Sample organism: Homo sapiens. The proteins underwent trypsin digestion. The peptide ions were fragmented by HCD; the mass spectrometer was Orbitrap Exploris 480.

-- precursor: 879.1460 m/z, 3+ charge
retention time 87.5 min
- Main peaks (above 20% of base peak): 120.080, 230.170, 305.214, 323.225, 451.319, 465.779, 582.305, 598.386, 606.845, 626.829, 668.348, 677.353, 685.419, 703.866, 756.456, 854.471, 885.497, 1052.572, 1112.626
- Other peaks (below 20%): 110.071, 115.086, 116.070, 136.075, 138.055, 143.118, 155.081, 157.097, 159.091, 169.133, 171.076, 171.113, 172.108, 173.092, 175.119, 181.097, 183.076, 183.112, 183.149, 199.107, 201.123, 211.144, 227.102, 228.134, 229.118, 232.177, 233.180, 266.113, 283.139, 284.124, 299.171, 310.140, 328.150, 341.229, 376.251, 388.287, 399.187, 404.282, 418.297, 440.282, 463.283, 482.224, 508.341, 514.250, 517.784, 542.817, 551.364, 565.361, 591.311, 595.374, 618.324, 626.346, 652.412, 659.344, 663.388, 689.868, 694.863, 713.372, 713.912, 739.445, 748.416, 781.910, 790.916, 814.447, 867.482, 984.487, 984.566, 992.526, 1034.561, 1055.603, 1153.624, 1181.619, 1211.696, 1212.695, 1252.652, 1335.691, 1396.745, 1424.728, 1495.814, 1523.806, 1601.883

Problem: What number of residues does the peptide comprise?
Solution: It has 23 residues.

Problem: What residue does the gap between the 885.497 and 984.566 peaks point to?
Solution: Observed difference: 99.069. Matching residue: valine (V). Residue mass: 99.068.

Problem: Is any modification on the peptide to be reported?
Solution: Yes. Mods: a TMTpro tag on K23.

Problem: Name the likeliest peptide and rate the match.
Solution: RLAPITSDPTEATAVGAVEASFK(tmtpro)
Conf.: 99%

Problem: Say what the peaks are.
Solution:
- b8, 854.471
- y1, 451.319
- y3, 685.419
- b13-H2O(2+), 668.348
- y4, 756.456
- y2, 598.386
- y5, 885.497
- whole tag, 305.214
- F immonium, 120.080
- b14-H2O(2+), 703.866
- b11-H2O(2+), 582.305
- b10, 1052.572
- b12(2+), 626.829
- y8, 1112.626
- b13(2+), 677.353
- b11(2+), 591.311
- b5, 551.364
- y6, 984.566
- b11, 1181.619
- b3, 341.229
- b10-H2O(2+), 517.784
- b14, 1424.728
- internal-AT-H2O, 155.081
- a15, 1495.814
- internal-AV, 171.113
- b12, 1252.652
- internal-AVG, 228.134
- b6, 652.412
- b10-H2O, 1034.561
- internal-VE, 229.118
- internal-PTE-H2O, 310.140
- b7, 739.445
- internal-PT-H2O, 181.097
- internal-AV-CO, 143.118
- internal-PTE, 328.150
- a14, 1396.745
- internal-AT, 173.092
- internal-PI, 211.144
- internal-PT, 199.107
- b15, 1523.806
- b16(2+), 790.916
- y5-H2O, 867.482
- internal-PITSD, 514.250
- b13-H2O, 1335.691
- y9 M+1, 1212.695
- internal-PI-CO, 183.149
- internal-AVGA, 299.171
- internal-PTEA, 399.187
- internal-VE-CO, 201.123
- internal-VG, 157.097
- a11, 1153.624
- b16-H2O(2+), 781.910
- y7, 1055.603
- y9, 1211.696

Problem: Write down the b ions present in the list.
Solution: b3, b5, b6, b7, b8, b10, b11, b12, b13, b14, b15 and b16.

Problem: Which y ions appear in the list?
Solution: y1, y2, y3, y4, y5, y6, y7, y8 and y9.